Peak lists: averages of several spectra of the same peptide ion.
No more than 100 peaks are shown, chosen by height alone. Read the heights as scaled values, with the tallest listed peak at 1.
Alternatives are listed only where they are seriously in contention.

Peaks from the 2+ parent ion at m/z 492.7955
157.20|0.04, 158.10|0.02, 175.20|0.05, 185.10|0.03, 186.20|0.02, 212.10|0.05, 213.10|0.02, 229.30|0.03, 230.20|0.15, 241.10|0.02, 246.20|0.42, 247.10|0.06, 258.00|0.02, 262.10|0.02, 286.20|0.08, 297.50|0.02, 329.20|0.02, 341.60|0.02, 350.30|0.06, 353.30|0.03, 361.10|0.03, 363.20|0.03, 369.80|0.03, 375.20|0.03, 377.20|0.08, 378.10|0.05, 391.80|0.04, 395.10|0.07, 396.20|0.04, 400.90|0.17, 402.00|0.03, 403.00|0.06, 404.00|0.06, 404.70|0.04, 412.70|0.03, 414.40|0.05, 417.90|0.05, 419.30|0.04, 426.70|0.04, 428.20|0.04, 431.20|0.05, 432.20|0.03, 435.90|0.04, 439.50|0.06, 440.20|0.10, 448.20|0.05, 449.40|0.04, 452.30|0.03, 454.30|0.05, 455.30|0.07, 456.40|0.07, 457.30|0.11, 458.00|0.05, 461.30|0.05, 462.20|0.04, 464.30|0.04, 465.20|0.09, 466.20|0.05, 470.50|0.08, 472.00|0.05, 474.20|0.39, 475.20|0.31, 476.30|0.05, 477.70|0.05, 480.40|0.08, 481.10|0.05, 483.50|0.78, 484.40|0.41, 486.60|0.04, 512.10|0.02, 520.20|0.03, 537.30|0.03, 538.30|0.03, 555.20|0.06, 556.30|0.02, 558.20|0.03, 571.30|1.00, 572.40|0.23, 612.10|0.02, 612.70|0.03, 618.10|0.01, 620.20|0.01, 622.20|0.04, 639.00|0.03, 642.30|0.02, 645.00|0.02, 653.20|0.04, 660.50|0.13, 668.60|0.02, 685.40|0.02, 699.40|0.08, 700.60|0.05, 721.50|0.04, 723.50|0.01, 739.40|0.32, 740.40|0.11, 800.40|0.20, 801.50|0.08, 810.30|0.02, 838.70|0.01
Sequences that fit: {"AITKPVEAR": "99%"}
Modifications: none; Molecular formula: C43H77N13O13; Calculated monoisotopic mass: 983.5764 Da; Matched intensity: 51%; Protein's organism: Schizosaccharomyces pombe; Stretches of unproven order: A1-I2
Ion assignments:
* 175.20 = y1+
* 185.10 = b2+
* 246.20 = y2+
* 286.20 = b3+
* 375.20 = y3+
* 400.90 = y7++
* 457.30 = y8++ or y4-NH3+
* 474.20 = y4+
* 483.50 = precursor-H2O++
* 571.30 = y5+
* 572.40 = y5+ M+1
* 699.40 = y6+
* 700.60 = y6+ M+1
* 721.50 = b7-H2O+
* 739.40 = b7+
* 740.40 = b7+ M+1
* 800.40 = y7+
* 801.50 = y7+ M+1

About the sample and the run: The biological source of the sample is Schizosaccharomyces pombe. Peptides were fragmented with CID. Fragment m/z values are accurate only to about 0.5.